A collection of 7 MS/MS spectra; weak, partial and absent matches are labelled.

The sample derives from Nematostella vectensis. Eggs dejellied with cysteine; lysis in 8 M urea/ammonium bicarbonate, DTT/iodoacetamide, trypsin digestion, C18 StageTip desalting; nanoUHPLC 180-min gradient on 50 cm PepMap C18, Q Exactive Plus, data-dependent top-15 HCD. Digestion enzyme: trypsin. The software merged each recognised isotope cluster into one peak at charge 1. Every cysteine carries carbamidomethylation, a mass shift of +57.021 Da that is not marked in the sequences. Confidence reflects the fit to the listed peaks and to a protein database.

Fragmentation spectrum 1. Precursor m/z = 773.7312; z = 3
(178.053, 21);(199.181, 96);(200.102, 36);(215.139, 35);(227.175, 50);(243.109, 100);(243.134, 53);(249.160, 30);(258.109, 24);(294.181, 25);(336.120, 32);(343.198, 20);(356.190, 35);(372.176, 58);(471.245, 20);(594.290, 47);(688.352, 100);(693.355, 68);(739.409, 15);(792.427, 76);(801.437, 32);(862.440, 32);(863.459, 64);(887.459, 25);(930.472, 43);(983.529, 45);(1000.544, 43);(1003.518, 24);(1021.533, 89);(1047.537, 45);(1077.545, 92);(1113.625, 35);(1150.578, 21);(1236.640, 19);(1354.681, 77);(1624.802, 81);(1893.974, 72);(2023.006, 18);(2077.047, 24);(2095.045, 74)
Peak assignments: y2 +FK = 294.181, y5 +NGE = 594.290, y6 +V = 693.355, y7 +V = 792.427, y8 +A = 863.459, y10 +GT = 1021.533, y11 +E = 1150.578, y19 = 2077.047, b2 +(carb)-AQ = 243.109, b3 +I = 356.190, b7 = 739.409, b9 +PF = 983.529, y10-H2O = 1003.518, y17-NH3 2+ = 930.472
Possible peptides:
* (carb)-AQISKPAPFWEGTAVVNGEFK [85%]

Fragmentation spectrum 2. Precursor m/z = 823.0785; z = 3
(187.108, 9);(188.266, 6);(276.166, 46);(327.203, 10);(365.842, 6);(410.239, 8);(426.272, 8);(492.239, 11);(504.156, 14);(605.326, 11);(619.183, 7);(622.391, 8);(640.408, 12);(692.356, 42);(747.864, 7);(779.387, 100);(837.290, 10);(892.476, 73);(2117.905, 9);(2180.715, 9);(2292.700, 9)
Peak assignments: y2 +TR = 276.166, y4 +TD = 492.239, y5 +L = 605.326, y6 +S = 692.356, y7 +S = 779.387, y8 +L = 892.476, y13 2+ = 747.864, b4 = 327.203, b5 +V = 426.272, b7 +TI = 640.408, b7-H2O = 622.391, int DPMC = 504.156
Possible peptides:
* GVGLVTIFADPMCDVLSSLTDTR [90%]

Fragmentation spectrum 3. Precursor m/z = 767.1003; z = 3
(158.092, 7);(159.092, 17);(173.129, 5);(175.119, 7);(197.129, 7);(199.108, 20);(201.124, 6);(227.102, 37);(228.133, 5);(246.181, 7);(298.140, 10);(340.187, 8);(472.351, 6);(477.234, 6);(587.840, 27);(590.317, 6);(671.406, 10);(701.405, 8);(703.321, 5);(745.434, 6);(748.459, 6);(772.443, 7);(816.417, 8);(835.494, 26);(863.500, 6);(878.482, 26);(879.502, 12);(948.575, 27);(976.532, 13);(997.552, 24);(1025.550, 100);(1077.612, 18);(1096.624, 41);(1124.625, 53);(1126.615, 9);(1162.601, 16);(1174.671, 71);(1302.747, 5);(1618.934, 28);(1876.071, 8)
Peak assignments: y2 +VK = 246.181, y4 +LL = 472.351, y6 +FE = 748.459, y7 +S = 835.494, y8 +I = 948.575, y9 +E = 1077.612, y10 +P = 1174.671, y10 2+ = 587.840, b9 = 878.482, b10 +F = 1025.550, b11 +V = 1124.625, a2 = 158.092, a10 = 997.552, a11 = 1096.624, int IS-CO = 173.129, int VP = 197.129, int PE-CO = 199.108, int IS = 201.124, int PE = 227.102, int PEI = 340.187, int EISF = 477.234
Possible peptides:
* NATGPRPALFVPEISFELLVK picked at isotope +1 [90%]

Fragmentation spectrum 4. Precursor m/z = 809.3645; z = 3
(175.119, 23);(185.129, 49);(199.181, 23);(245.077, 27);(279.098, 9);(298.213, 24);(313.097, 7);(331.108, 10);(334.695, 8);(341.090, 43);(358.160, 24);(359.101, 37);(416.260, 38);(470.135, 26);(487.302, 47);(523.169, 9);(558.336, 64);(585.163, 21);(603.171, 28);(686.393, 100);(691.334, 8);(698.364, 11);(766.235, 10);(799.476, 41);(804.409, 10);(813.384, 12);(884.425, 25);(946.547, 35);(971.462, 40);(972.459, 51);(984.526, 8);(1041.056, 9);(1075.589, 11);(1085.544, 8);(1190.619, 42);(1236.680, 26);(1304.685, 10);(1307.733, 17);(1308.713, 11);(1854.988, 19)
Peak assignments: y1 +R = 175.119, y3 +LQ = 416.260, y4 +A = 487.302, y5 +A = 558.336, y6 +Q = 686.393, y7 +I = 799.476, y8 +F = 946.547, y9 +E = 1075.589, y10 +D = 1190.619, b3 +CN(-nh3)T = 359.101, b5 +ED = 603.171, b6 +Y = 766.235, b3-H2O = 341.090, b4-H2O = 470.135, b5-H2O = 585.163, a3 = 331.108, int AL = 185.129, int ED = 245.077, int DY = 279.098, int DEL = 358.160, int EDYD = 523.169
Possible peptides:
* CN(-nh3)TEDYDELIDEFIQAALQR [75%]

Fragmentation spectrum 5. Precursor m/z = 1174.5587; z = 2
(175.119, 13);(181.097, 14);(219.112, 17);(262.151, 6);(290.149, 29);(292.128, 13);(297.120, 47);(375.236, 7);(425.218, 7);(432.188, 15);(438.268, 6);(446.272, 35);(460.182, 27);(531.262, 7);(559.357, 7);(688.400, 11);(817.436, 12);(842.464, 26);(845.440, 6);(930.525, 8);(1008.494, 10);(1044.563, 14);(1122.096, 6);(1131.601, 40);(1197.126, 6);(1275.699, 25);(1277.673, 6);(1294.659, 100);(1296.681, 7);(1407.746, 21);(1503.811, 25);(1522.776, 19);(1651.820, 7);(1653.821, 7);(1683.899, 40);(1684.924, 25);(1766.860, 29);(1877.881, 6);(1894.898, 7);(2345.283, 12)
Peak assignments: y1 +R = 175.119, y2 +S = 262.151, y3 +L = 375.236, y4 +A = 446.272, y5 +I = 559.357, y6 +E = 688.400, y7 +E = 817.436, y8 +L = 930.525, y9 +N = 1044.563, y10 +S = 1131.601, y11 +Y = 1294.659, y12 +I = 1407.746, y13 +D = 1522.776, y14 +E = 1651.820, y15 +D = 1766.860, y16 +Q = 1894.898, b2 +FA = 219.112, b3 +A = 290.149, y16-NH3 = 1877.881, int YQ = 292.128
Possible peptides:
* FAAYQDEDIYSNLEEIALSR picked at isotope +1 [99%]

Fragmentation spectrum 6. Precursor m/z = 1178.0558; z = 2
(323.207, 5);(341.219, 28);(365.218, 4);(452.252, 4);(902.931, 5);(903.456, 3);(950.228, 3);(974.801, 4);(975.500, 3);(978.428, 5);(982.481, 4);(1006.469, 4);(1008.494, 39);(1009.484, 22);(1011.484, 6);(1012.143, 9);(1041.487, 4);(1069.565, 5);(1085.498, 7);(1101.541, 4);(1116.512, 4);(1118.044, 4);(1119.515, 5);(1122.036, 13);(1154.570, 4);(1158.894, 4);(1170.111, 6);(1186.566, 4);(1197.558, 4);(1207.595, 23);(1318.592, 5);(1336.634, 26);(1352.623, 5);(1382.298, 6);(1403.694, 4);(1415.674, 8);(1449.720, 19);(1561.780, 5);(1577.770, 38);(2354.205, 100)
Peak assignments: y3 +FAK = 365.218, y4 +S = 452.252, y8 = 1008.494, y10 +AQ = 1207.595, y11 +E = 1336.634, y12 +I = 1449.720, y13 +Q = 1577.770, y15 2+ +DL = 903.456, y9-NH3 = 1119.515
Possible peptides:
* SDVTM(ox)DLQIEAQPSWWSFAK [90%]

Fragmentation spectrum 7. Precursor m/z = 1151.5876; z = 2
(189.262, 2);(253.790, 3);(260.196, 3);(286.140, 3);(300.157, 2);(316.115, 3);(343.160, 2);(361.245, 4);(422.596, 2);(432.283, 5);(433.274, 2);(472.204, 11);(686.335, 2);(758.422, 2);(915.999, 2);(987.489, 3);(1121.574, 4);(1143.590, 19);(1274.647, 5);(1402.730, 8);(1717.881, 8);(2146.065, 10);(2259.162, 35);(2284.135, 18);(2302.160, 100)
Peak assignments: y2 +LK = 260.196, y3 +T = 361.245, y4 +A = 432.283, y11 = 1274.647, y12 +K = 1402.730, y13 2+ +L = 758.422, y15 +SD = 1717.881, y16 2+ +I = 915.999, y19 +EGE = 2146.065, b2 +(carb)-LE = 286.140, b3 +G = 343.160, b4 +E = 472.204, precursor = 2302.160, int GEI = 300.157, int EGE = 316.115
Possible peptides:
* (carb)-LEGEISDLKQDIEELDATLK [85%]